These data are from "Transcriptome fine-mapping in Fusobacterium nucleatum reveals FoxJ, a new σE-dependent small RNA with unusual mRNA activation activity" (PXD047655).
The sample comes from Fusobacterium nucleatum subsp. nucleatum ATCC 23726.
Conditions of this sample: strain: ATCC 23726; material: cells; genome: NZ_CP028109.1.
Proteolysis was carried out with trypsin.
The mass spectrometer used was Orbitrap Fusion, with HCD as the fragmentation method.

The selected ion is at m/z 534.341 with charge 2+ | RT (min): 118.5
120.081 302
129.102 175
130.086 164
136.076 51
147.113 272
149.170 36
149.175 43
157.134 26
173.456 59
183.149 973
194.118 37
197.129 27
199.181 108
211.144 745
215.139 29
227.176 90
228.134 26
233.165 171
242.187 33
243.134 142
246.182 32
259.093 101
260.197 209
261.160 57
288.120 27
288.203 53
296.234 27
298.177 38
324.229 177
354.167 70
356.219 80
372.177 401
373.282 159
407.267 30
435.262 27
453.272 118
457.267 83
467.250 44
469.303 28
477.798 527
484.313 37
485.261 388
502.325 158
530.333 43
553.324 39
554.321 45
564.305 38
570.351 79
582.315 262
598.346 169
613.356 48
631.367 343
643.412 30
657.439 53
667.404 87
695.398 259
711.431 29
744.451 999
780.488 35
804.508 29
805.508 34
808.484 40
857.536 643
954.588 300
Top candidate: IPLIEELLK (0.99)
Modified residues: none
Formula: C51H90N10O14
Calculated monoisotopic mass: 1066.6638 Da
Matched intensity: 82%
Cleavages seen: 8 of 8
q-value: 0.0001
Fragment matches:
120.081 302 ?
129.102 175 y1-H2O
130.086 164 y1-NH3
136.076 51 ?
147.113 272 y1
149.170 36 ?
149.175 43 ?
157.134 26 ?
173.456 59 ?
183.149 973 a2
194.118 37 ?
197.129 27 ?
199.181 108 internal LI-CO
211.144 745 b2
215.139 29 internal IE-CO
227.176 90 internal LI
228.134 26 ?
233.165 171 ?
242.187 33 y2-H2O
243.134 142 internal IE
246.182 32 ?
259.093 101 internal EE
260.197 209 y2
261.160 57 ?
288.120 27 ?
288.203 53 ?
296.234 27 a3
298.177 38 ?
324.229 177 b3
354.167 70 internal IEE-H2O
356.219 80 internal LIE
372.177 401 internal IEE
373.282 159 y3
407.267 30 ?
435.262 27 ?
453.272 118 internal PLIE
457.267 83 ?
467.250 44 ?
469.303 28 ?
477.798 527 y8²⁺
484.313 37 y4-H2O
485.261 388 internal LIEE
502.325 158 y4
530.333 43 ?
553.324 39 ?
554.321 45 ?
564.305 38 ?
570.351 79 ?
582.315 262 internal PLIEE
598.346 169 ?
613.356 48 y5-H2O
631.367 343 y5
643.412 30 ?
657.439 53 ?
667.404 87 a6
695.398 259 b6
711.431 29 ?
744.451 999 y6
780.488 35 a7
804.508 29 ?
805.508 34 ?
808.484 40 b7
857.536 643 y7
954.588 300 y8